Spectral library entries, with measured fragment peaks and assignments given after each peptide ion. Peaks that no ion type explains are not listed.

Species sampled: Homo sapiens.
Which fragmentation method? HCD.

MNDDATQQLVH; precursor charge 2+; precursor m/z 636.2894
-----
110.072 / 29 <immonium H>
156.077 / 100 <y1>
229.065 / 30 <b2-NH3>
230.078 / 20 <internal ND>
246.091 / 73 <b2>
255.146 / 38 <y2>
344.092 / 19 <b3-NH3>
345.104 / 18 <internal NDD>
361.118 / 37 <b3>
368.230 / 35 <y3>
416.142 / 16 <internal NDDA>
459.117 / 23 <b4-NH3>
471.257 / 9 <internal TQQL>
476.144 / 28 <b4>
478.279 / 11 <y4-H2O>
479.262 / 21 <y4-NH3>
496.290 / 27 <y4>
530.157 / 10 <b5-NH3>
607.324 / 31 <y5-NH3>
624.351 / 26 <y5>
725.395 / 81 <y6>
778.419 / 12 <y7-H2O>
796.434 / 55 <y7>
911.459 / 48 <y8>
1026.487 / 77 <y9>
1140.531 / 27 <y10>
-----
Estimated probability: 99%

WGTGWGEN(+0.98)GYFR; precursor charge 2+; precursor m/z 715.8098
-----
120.081 / 21 <immonium F>
136.075 / 19 <immonium Y>
159.077 / 7 <internal GT>
159.091 / 100 <immonium W>
175.119 / 21 <y1>
244.108 / 29 <b2>
345.154 / 14 <b3>
374.182 / 7 <a4>
402.175 / 6 <b4>
413.181 / 8 <y7-H2O++>
542.272 / 58 <y4>
657.297 / 38 <y5>
786.337 / 13 <y6>
843.361 / 81 <y7>
1029.439 / 23 <y8>
1086.461 / 27 <y9>
1187.506 / 13 <y10>
1244.528 / 21 <y11>
-----
Estimated probability: 99%

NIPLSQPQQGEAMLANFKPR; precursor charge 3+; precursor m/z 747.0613
-----
175.119 / 10 <y1>
183.149 / 30 <internal IP-CO>
200.140 / 100 <a2>
211.144 / 28 <internal IP>
226.119 / 20 <internal QP>
228.134 / 18 <b2>
272.172 / 39 <y2>
298.175 / 17 <internal PLS>
354.179 / 11 <internal QPQ>
400.268 / 10 <y3>
426.235 / 35 <internal PLSQ>
661.378 / 21 <y5>
671.352 / 37 <y18+++>
671.687 / 51 <y18+++ 13C>
732.421 / 38 <y6>
785.400 / 15 <y14-NH3++>
793.909 / 93 <y14++>
845.503 / 23 <y7>
849.429 / 22 <y15-NH3++>
901.455 / 30 <y16++>
976.535 / 16 <y8>
1006.527 / 78 <b9>
1047.579 / 18 <y9>
1233.655 / 23 <y11>
1361.705 / 13 <y12>
1586.823 / 30 <y14>
-----
Estimated probability: 99%

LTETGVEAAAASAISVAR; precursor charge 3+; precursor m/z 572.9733
-----
175.119 / 50 <y1>
187.145 / 19 <a2>
214.119 / 39 <internal AAA>
215.139 / 21 <b2>
345.223 / 20 <y3>
432.255 / 89 <y4>
545.341 / 94 <y5>
616.373 / 79 <y6>
703.410 / 100 <y7>
730.362 / 23 <b7>
773.401 / 27 <a8>
774.444 / 56 <y8>
801.400 / 23 <b8>
845.485 / 38 <y9>
-----
Estimated probability: 99%

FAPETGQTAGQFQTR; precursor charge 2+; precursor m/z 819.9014
-----
120.082 / 4 <immonium F>
199.109 / 8 <internal PE-CO>
227.104 / 27 <internal PE>
328.152 / 8 <internal PET>
551.302 / 6 <y4>
701.844 / 34 <y13-H2O++>
710.848 / 100 <y13++>
736.380 / 40 <y6>
807.412 / 28 <y7>
908.463 / 34 <y8>
1093.542 / 28 <y10>
1194.601 / 22 <y11>
1420.672 / 9 <y13>
-----
Estimated probability: 99%